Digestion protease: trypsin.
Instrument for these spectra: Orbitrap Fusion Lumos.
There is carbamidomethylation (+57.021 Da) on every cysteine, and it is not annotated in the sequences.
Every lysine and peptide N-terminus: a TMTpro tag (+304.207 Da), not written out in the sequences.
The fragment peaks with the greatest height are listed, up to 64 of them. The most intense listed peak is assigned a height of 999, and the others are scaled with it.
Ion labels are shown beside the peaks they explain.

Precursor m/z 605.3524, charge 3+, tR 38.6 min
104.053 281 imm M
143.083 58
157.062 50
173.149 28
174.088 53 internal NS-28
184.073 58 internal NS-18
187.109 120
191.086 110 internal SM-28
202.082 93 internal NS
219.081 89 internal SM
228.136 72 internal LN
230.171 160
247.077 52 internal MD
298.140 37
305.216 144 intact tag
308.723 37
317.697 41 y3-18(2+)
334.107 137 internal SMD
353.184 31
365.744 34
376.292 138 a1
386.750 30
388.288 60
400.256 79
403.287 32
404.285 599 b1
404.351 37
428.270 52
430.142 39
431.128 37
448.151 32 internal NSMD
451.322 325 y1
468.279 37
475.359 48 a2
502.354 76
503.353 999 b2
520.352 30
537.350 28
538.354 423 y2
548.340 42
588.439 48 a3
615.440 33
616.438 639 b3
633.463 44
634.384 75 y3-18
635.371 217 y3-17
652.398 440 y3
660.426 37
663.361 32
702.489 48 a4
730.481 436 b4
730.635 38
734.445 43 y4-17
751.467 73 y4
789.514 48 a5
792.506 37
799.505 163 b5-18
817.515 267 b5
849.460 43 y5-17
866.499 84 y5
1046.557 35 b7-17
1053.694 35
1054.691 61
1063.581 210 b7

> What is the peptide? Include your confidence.
VVLNSMDVNSK (0.99)

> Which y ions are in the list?
y1, y2, y3, y4 and y5.

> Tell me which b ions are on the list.
b1, b2, b3, b4, b5 and b7.

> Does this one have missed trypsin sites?
It has none.

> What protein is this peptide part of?
Tyrosine-protein phosphatase non-receptor type substrate 1 (Sirpa, P97797), residues 216 to 226.